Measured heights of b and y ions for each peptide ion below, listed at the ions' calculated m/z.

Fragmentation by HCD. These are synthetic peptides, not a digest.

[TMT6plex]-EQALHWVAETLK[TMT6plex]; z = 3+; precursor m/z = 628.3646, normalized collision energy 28
m/z 376.276 intensiteit 31 y1 | m/z 404.729 intensiteit 100 b5^2 | m/z 489.360 intensiteit 26 y2 | m/z 497.769 intensiteit 100 b6^2 | m/z 538.321 intensiteit 6 y7^2
m/z 547.303 intensiteit 82 b7^2 | m/z 558.308 intensiteit 4 b3 | m/z 582.822 intensiteit 52 b8^2 | m/z 590.407 intensiteit 36 y3 | m/z 606.851 intensiteit 7 y8^2
m/z 647.343 intensiteit 36 b9^2 | m/z 671.393 intensiteit 28 b4 | m/z 697.867 intensiteit 14 b10^2 | m/z 719.450 intensiteit 34 y4 | m/z 754.409 intensiteit 5 b11^2
m/z 790.487 intensiteit 78 y5 | m/z 808.451 intensiteit 29 b5 | m/z 889.556 intensiteit 36 y6 | m/z 994.531 intensiteit 1 b6 | m/z 1075.635 intensiteit 10 y7

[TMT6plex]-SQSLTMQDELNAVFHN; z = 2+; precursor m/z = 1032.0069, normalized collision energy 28
m/z 270.120 intensiteit 100 y2 | m/z 317.202 intensiteit 13 b1 | m/z 417.188 intensiteit 90 y3 | m/z 445.261 intensiteit 10 b2 | m/z 516.257 intensiteit 19 y4
m/z 532.293 intensiteit 11 b3 | m/z 587.294 intensiteit 10 y5 | m/z 645.377 intensiteit 20 b4 | m/z 701.337 intensiteit 15 y6 | m/z 746.425 intensiteit 14 b5
m/z 814.421 intensiteit 15 y7 | m/z 877.465 intensiteit 20 b6 | m/z 943.463 intensiteit 16 y8 | m/z 965.980 intensiteit 71 b15^2 | m/z 1005.524 intensiteit 25 b7
m/z 1120.551 intensiteit 27 b8 | m/z 1249.593 intensiteit 23 b9 | m/z 1362.677 intensiteit 20 b10 | m/z 1418.637 intensiteit 10 y12 | m/z 1476.720 intensiteit 25 b11
m/z 1547.757 intensiteit 22 b12 | m/z 1646.826 intensiteit 44 b13 | m/z 1793.894 intensiteit 19 b14

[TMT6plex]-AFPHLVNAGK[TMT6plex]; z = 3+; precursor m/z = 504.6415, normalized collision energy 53
m/z 301.207 intensiteit 44 b1 | m/z 341.697 intensiteit 3 b4^2 | m/z 376.276 intensiteit 3 y1 | m/z 433.297 intensiteit 7 y2 | m/z 448.276 intensiteit 100 b2
m/z 504.334 intensiteit 3 y3 | m/z 545.328 intensiteit 5 b3 | m/z 618.377 intensiteit 2 y4 | m/z 682.387 intensiteit 2 b4

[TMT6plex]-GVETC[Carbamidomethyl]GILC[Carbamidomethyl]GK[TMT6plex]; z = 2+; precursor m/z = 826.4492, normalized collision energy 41
m/z 287.192 intensiteit 76 b1 | m/z 376.276 intensiteit 36 y1 | m/z 386.260 intensiteit 59 b2 | m/z 433.297 intensiteit 65 y2 | m/z 515.303 intensiteit 83 b3
m/z 593.328 intensiteit 80 y3 | m/z 616.350 intensiteit 32 b4 | m/z 706.412 intensiteit 69 y4 | m/z 776.381 intensiteit 34 b5 | m/z 819.496 intensiteit 13 y5
m/z 833.402 intensiteit 100 b6 | m/z 876.517 intensiteit 31 y6 | m/z 946.487 intensiteit 62 b7 | m/z 1036.548 intensiteit 18 y7 | m/z 1059.571 intensiteit 29 b8
m/z 1137.596 intensiteit 22 y8 | m/z 1219.601 intensiteit 8 b9 | m/z 1266.638 intensiteit 13 y9 | m/z 1276.623 intensiteit 6 b10 | m/z 1365.707 intensiteit 2 y10

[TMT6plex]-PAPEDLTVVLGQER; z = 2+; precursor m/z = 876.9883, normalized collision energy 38
m/z 175.119 intensiteit 57 y1 | m/z 304.162 intensiteit 7 y2 | m/z 327.223 intensiteit 9 b1 | m/z 398.260 intensiteit 100 b2 | m/z 489.242 intensiteit 19 y4
m/z 602.326 intensiteit 15 y5 | m/z 624.355 intensiteit 14 b4 | m/z 701.394 intensiteit 16 y6 | m/z 739.382 intensiteit 78 b5 | m/z 800.462 intensiteit 8 y7
m/z 852.466 intensiteit 13 b6 | m/z 901.510 intensiteit 13 y8 | m/z 953.514 intensiteit 24 b7 | m/z 1014.594 intensiteit 95 y9 | m/z 1052.583 intensiteit 30 b8
m/z 1129.621 intensiteit 20 y10 | m/z 1151.651 intensiteit 20 b9 | m/z 1258.664 intensiteit 9 y11 | m/z 1264.735 intensiteit 11 b10 | m/z 1355.717 intensiteit 81 y12
m/z 1426.754 intensiteit 19 y13

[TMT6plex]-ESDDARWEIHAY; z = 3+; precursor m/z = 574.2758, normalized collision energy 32
m/z 182.081 intensiteit 11 y1 | m/z 253.118 intensiteit 8 y2 | m/z 359.213 intensiteit 2 b1 | m/z 390.177 intensiteit 4 y3 | m/z 452.222 intensiteit 3 b6^2
m/z 503.261 intensiteit 2 y4 | m/z 523.264 intensiteit 16 y8^2 | m/z 545.262 intensiteit 3 b7^2 | m/z 561.272 intensiteit 9 b3 | m/z 609.783 intensiteit 75 b8^2
m/z 666.325 intensiteit 100 b9^2 | m/z 676.299 intensiteit 51 b4 | m/z 734.855 intensiteit 24 b10^2 | m/z 747.336 intensiteit 1 b5 | m/z 770.373 intensiteit 1 b11^2
m/z 818.383 intensiteit 1 y6 | m/z 1218.559 intensiteit 2 b8 | m/z 1331.643 intensiteit 1 b9

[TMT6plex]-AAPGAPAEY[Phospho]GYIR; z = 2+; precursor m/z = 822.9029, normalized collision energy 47
m/z 175.119 intensiteit 43 y1 | m/z 288.203 intensiteit 9 y2 | m/z 301.207 intensiteit 100 b1 | m/z 372.244 intensiteit 44 b2 | m/z 451.266 intensiteit 3 y3
m/z 469.297 intensiteit 2 b3 | m/z 508.288 intensiteit 6 y4 | m/z 526.319 intensiteit 16 b4 | m/z 597.356 intensiteit 23 b5 | m/z 751.317 intensiteit 4 y5
m/z 765.446 intensiteit 3 b7 | m/z 894.488 intensiteit 2 b8 | m/z 951.397 intensiteit 2 y7 | m/z 1048.450 intensiteit 3 y8 | m/z 1273.561 intensiteit 2 y11

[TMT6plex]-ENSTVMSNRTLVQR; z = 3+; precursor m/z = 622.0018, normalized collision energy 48
m/z 175.119 intensiteit 100 y1 | m/z 303.178 intensiteit 13 y2 | m/z 359.213 intensiteit 37 b1 | m/z 386.743 intensiteit 1 y6^2 | m/z 402.246 intensiteit 13 y3
m/z 473.256 intensiteit 30 b2 | m/z 515.330 intensiteit 8 y4 | m/z 560.288 intensiteit 31 b3 | m/z 616.378 intensiteit 9 y5 | m/z 624.814 intensiteit 3 b9^2
m/z 661.335 intensiteit 36 b4 | m/z 696.375 intensiteit 2 y12^2 | m/z 760.404 intensiteit 11 b5 | m/z 891.444 intensiteit 3 b6 | m/z 978.476 intensiteit 1 b7
m/z 1092.519 intensiteit 1 b8

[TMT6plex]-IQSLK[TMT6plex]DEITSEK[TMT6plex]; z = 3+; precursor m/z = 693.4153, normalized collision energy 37
m/z 343.254 intensiteit 5 b1 | m/z 376.276 intensiteit 6 y1 | m/z 471.313 intensiteit 3 b2 | m/z 505.318 intensiteit 2 y2 | m/z 514.847 intensiteit 1 b5^2
m/z 558.345 intensiteit 2 b3 | m/z 572.361 intensiteit 10 b6^2 | m/z 592.350 intensiteit 4 y3 | m/z 636.882 intensiteit 6 b7^2 | m/z 671.429 intensiteit 2 b4
m/z 693.398 intensiteit 100 y4 | m/z 704.408 intensiteit 2 y8^2 | m/z 743.948 intensiteit 1 b9^2 | m/z 760.950 intensiteit 1 y9^2 | m/z 787.464 intensiteit 1 b10^2
m/z 804.466 intensiteit 3 y10^2 | m/z 806.482 intensiteit 3 y5 | m/z 851.985 intensiteit 2 b11^2 | m/z 868.496 intensiteit 4 y11^2 | m/z 935.525 intensiteit 3 y6
m/z 1050.552 intensiteit 2 y7

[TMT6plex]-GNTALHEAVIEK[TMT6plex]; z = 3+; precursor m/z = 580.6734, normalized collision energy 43
m/z 287.192 intensiteit 5 b1 | m/z 376.276 intensiteit 53 y1 | m/z 401.235 intensiteit 12 b2 | m/z 412.235 intensiteit 39 b6^2 | m/z 476.756 intensiteit 31 b7^2
m/z 502.282 intensiteit 48 b3 | m/z 505.318 intensiteit 41 y2 | m/z 512.275 intensiteit 10 b8^2 | m/z 573.319 intensiteit 100 b4 | m/z 618.402 intensiteit 28 y3
m/z 686.403 intensiteit 83 b5 | m/z 717.471 intensiteit 11 y4 | m/z 788.508 intensiteit 11 y5 | m/z 823.462 intensiteit 1 b6 | m/z 917.551 intensiteit 5 y6

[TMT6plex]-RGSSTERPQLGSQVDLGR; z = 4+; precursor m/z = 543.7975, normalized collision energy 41
m/z 175.119 intensiteit 35 y1 | m/z 193.639 intensiteit 4 b1^2 | m/z 222.150 intensiteit 3 b2^2 | m/z 232.140 intensiteit 14 y2 | m/z 265.666 intensiteit 1 b3^2
m/z 309.182 intensiteit 2 b4^2 | m/z 335.188 intensiteit 6 b7^3 | m/z 345.224 intensiteit 100 y3 | m/z 359.706 intensiteit 5 b5^2 | m/z 367.539 intensiteit 1 b8^3
m/z 386.271 intensiteit 3 b1 | m/z 410.225 intensiteit 9 b9^3 | m/z 424.227 intensiteit 13 b6^2 | m/z 447.919 intensiteit 2 b10^3 | m/z 460.251 intensiteit 43 y4
m/z 466.927 intensiteit 9 b11^3 | m/z 472.762 intensiteit 2 y9^2 | m/z 495.937 intensiteit 16 b12^3 | m/z 502.278 intensiteit 12 b7^2 | m/z 519.278 intensiteit 1 y14^3
m/z 536.791 intensiteit 2 y10^2 | m/z 538.623 intensiteit 16 b13^3 | m/z 550.804 intensiteit 18 b8^2 | m/z 559.320 intensiteit 22 y5 | m/z 571.646 intensiteit 1 b14^3
m/z 585.317 intensiteit 2 y11^2 | m/z 609.989 intensiteit 12 b15^3 | m/z 614.833 intensiteit 5 b9^2 | m/z 663.368 intensiteit 5 y12^2 | m/z 666.690 intensiteit 2 b17^3
m/z 687.378 intensiteit 7 y6 | m/z 699.886 intensiteit 11 b11^2 | m/z 727.889 intensiteit 1 y13^2 | m/z 743.402 intensiteit 20 b12^2 | m/z 774.410 intensiteit 6 y7
m/z 778.413 intensiteit 3 y14^2 | m/z 807.431 intensiteit 17 b13^2 | m/z 821.929 intensiteit 2 y15^2 | m/z 831.432 intensiteit 15 y8 | m/z 847.447 intensiteit 4 b6
m/z 865.445 intensiteit 2 y16^2 | m/z 893.956 intensiteit 2 y17^2 | m/z 914.479 intensiteit 7 b15^2 | m/z 944.516 intensiteit 5 y9 | m/z 1072.575 intensiteit 1 y10
m/z 1169.627 intensiteit 3 y11

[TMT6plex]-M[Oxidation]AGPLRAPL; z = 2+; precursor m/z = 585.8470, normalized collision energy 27
m/z 229.155 intensiteit 100 y2 | m/z 300.192 intensiteit 23 y3 | m/z 377.206 intensiteit 42 b1 | m/z 436.255 intensiteit 66 b6^2 | m/z 448.243 intensiteit 17 b2
m/z 456.293 intensiteit 5 y4 | m/z 471.773 intensiteit 98 b7^2 | m/z 505.264 intensiteit 14 b3 | m/z 520.300 intensiteit 16 b8^2 | m/z 666.430 intensiteit 9 y6
m/z 723.451 intensiteit 22 y7 | m/z 794.488 intensiteit 33 y8 | m/z 942.539 intensiteit 6 b7

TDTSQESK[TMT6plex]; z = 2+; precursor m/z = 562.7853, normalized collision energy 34
m/z 217.082 intensiteit 59 b2 | m/z 318.130 intensiteit 14 b3 | m/z 376.276 intensiteit 33 y1 | m/z 463.308 intensiteit 98 y2 | m/z 592.350 intensiteit 100 y3
m/z 720.409 intensiteit 41 y4 | m/z 807.441 intensiteit 37 y5